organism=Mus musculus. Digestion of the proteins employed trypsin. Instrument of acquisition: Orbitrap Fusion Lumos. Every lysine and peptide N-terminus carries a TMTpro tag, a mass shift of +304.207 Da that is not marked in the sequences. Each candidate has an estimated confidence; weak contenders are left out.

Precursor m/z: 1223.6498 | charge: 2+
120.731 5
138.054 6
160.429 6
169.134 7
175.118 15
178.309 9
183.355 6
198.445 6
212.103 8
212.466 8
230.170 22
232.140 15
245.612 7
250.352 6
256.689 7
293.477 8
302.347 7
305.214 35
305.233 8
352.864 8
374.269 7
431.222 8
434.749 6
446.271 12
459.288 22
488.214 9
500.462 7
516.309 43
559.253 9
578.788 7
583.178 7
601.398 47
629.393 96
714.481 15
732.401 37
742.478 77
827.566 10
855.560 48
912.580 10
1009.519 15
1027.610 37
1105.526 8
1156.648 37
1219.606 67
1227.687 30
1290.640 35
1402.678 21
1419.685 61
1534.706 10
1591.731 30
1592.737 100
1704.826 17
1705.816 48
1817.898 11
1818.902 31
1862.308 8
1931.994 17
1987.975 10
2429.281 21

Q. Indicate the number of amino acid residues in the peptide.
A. The peptide has 21 residues.

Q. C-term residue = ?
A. That is arginine (R).

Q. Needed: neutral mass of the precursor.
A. Applying (m/z − 1.00728) × 2 yields 2445.285 Da.

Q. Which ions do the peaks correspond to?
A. 175.118 (y1 +R), 232.140 (y2 +G), 446.271 (y4 +TI), 732.401 (y7 +ANT), 1219.606 (y11), 1290.640 (y12 +A), 1419.685 (y13 +E), 1534.706 (y14 +D), 1591.731 (y15 +G), 1704.826 (y16 +L), 1817.898 (y17 +L), 459.288 (b2 +PG), 516.309 (b3 +G), 629.393 (b4 +L), 742.478 (b5 +L), 855.560 (b6 +L), 912.580 (b7 +G), 1027.610 (b8 +D), 1156.648 (b9 +E), 1227.687 (b10 +A), 1105.526 (y10-NH3), 374.269 (a1), 601.398 (a4), 714.481 (a5), 827.566 (a6), 212.103 (internal PN), 488.214 (internal PNFE), 559.253 (internal PNFEA), 305.214 (whole tag)

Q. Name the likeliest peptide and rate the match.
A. PGGLLLGDEAPNFEANTTIGR - 99%

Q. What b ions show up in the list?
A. b2, b3, b4, b5, b6, b7, b8, b9 and b10.

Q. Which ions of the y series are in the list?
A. y1, y2, y4, y7, y11, y12, y13, y14, y15, y16 and y17.

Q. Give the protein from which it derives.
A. Peroxiredoxin-6 (Prdx6, O08709), residues 2 to 22.

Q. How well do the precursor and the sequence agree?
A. That is an error of +1.1 ppm, since the calculated m/z is 1223.6485.